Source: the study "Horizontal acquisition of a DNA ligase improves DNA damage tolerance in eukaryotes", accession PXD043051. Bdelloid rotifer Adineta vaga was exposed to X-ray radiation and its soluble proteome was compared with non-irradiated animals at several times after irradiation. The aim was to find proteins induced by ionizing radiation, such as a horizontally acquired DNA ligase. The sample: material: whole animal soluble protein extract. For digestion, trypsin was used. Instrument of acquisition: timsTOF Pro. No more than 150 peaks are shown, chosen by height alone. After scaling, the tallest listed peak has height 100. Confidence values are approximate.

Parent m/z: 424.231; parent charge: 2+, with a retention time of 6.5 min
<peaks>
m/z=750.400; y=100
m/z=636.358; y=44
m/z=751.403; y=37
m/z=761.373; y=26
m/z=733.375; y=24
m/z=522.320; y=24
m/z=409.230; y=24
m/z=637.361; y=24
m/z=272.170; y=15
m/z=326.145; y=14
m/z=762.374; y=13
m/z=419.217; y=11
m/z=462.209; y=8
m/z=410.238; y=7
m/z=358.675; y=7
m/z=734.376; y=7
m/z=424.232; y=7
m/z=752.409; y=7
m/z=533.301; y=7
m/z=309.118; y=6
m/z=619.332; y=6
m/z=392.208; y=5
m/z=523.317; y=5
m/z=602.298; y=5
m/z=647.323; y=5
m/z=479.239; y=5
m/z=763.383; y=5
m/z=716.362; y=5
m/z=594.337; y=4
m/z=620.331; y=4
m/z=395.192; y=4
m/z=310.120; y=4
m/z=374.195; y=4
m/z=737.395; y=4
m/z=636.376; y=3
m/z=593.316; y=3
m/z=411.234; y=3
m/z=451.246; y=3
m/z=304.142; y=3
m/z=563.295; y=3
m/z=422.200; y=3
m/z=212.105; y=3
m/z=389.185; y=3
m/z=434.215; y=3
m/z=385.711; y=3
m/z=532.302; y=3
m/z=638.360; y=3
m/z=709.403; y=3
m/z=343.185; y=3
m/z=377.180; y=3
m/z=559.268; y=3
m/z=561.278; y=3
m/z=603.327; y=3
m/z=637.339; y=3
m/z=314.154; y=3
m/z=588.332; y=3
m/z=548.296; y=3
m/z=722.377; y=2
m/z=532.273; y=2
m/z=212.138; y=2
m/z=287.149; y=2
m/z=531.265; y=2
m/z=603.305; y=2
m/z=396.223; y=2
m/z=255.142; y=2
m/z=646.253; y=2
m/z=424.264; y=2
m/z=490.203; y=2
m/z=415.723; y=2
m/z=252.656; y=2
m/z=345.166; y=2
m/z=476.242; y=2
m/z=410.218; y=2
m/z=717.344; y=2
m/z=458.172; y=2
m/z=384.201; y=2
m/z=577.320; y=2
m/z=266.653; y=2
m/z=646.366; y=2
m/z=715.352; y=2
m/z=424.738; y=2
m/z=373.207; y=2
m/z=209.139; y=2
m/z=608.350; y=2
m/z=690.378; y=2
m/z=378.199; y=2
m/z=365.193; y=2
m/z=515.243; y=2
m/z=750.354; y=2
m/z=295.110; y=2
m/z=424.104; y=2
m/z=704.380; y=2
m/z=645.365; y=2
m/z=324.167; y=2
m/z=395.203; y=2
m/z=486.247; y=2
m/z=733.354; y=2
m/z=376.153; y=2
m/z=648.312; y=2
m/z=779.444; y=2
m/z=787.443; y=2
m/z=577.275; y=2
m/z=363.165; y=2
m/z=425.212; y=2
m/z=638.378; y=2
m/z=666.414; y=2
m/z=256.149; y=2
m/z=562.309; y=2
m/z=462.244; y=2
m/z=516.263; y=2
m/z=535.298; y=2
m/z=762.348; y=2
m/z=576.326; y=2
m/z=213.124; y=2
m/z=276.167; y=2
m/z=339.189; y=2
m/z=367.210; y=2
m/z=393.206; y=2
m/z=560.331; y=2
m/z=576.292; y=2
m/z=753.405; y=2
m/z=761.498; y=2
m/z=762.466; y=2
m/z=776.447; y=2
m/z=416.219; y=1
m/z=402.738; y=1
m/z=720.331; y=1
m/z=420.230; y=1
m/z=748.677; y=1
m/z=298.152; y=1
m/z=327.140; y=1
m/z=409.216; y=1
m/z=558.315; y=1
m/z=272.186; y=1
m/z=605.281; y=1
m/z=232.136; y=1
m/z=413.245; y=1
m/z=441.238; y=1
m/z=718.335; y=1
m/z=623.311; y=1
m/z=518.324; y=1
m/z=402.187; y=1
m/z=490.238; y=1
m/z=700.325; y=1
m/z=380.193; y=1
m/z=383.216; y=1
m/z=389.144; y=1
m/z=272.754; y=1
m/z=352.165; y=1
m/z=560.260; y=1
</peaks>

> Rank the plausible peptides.
PNNIHPR
Chance of being right: 98%

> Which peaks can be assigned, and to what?
272.170 y2 +PR, 409.230 y3 +H, 522.320 y4 +I, 636.358 y5 +N, 750.400 y6 +N, 212.105 b2 +PN, 326.145 b3 +N, 576.292 b5 +IH, 255.142 y2-NH3, 392.208 y3-NH3, 619.332 y5-NH3, 733.375 y6-NH3, 309.118 b3-NH3, 422.200 b4-NH3, 559.268 b5-NH3, 298.152 a3, 548.296 a5, 415.723 precursor-NH3^2, 424.232 precursor^2, 365.193 int. NIH, 462.244 int. NIHP, 479.239 int. NNIH, 620.331 y5-NH3 iso1, 637.361 y5 iso1, 638.360 y5 iso2, 734.376 y6-NH3 iso1, 751.403 y6 iso1, 752.409 y6 iso2

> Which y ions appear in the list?
y2, y3, y4, y5 and y6.

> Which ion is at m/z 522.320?
The peak at m/z 522.320 is y4: the last 4 residues (IHPR), charge 1+.

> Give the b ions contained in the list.
b2, b3 and b5.

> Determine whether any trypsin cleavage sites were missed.
None.